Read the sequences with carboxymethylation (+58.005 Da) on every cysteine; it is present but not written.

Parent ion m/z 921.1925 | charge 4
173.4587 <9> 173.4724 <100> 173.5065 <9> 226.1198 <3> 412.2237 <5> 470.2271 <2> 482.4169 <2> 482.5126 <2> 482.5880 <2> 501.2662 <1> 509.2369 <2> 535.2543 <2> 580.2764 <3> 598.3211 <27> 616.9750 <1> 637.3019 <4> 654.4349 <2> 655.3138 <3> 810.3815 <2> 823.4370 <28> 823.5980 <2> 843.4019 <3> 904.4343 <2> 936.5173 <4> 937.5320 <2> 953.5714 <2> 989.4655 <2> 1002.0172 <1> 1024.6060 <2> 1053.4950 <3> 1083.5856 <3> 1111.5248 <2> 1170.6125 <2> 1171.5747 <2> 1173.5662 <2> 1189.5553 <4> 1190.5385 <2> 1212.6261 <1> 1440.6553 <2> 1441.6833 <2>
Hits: {"TGDAGPVGPP(+15.99)GPP(+15.99)GPPGP(+15.99)PGPPSGGFDFSFLPQPPQEK": "outside chance, 10%", "TGDAGPVGP(+15.99)P(+15.99)GPPGPPGPP(+15.99)GPPSGGFDFSFLPQPPQEK": "outside chance, 5%", "TGDAGPVGPP(+15.99)GPPGPP(+15.99)GP(+15.99)PGPPSGGFDFSFLPQPPQEK": "outside chance, 5%"}
Annotation, taking the likeliest candidate: [(823.44, "y7"), (598.32, "y5"), (412.22, "y7++"), (1189.56, "b14"), (936.52, "y8"), (637.30, "b8-H2O"), (655.31, "b8"), (226.12, "internal-AGP"), (1083.59, "y9"), (580.28, "b7-H2O"), (535.25, "internal-PP(+15.99)GPP(+15.99)G"), (1440.66, "b17"), (1170.61, "y10"), (810.38, "y14-NH3++"), (501.27, "y4")]

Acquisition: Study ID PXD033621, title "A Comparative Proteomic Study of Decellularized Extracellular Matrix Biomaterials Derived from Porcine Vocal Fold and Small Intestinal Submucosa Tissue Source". Sample organism: Sus scrofa. Peptides were produced with trypsin as the protease. Instrument: Orbitrap Fusion.